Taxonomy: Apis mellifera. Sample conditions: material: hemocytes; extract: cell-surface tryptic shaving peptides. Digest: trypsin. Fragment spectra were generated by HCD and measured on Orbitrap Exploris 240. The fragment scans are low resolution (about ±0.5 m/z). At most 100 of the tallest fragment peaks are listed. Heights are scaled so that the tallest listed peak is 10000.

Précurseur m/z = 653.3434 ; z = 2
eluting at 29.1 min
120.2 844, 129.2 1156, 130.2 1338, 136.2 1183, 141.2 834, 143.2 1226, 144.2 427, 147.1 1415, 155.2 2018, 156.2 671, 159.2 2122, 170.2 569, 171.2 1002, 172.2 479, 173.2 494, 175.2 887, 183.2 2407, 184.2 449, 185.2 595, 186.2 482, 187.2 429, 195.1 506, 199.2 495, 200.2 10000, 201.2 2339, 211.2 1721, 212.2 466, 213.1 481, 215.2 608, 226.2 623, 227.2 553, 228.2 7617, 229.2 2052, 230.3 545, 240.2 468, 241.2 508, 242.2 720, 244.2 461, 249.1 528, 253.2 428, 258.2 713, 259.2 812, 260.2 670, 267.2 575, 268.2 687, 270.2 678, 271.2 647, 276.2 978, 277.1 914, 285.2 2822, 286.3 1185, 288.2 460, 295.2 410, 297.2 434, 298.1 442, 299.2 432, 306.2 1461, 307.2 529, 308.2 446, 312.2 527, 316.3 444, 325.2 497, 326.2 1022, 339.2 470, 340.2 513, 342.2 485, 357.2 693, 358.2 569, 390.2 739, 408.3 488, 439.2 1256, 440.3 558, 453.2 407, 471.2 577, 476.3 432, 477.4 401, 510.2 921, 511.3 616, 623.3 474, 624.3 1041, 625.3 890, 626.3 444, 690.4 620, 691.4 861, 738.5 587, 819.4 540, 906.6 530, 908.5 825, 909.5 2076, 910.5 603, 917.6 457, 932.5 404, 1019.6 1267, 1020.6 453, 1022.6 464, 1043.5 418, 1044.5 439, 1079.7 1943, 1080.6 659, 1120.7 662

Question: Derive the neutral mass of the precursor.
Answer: Applying (m/z − 1.00728) × 2 yields 1304.672 Da.

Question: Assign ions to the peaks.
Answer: y1-H2O at 129.2 | y1-NH3 at 130.2 | imm. Y at 136.2 | y1 at 147.1 | a2 at 200.2 | b2-NH3 at 211.2 | b2 at 228.2 | y2-H2O at 258.2 | y2-NH3 at 259.2 | b3-H2O at 267.2 | b3-NH3 at 268.2 | y2 at 276.2 | b3 at 285.2 | y3 at 439.2 | y4 at 510.2 | y5 at 624.3 | y8 at 908.5

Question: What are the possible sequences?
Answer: NLGIGNLNAYEK
Confidence: 0.99

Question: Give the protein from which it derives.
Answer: Malate dehydrogenase (408950, A0A7M7R6T1), residues 304 to 315.

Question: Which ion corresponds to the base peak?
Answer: m/z: 200.2 | Ion: a2 | Description: the first 2 residues (NL), charge 1+, minus CO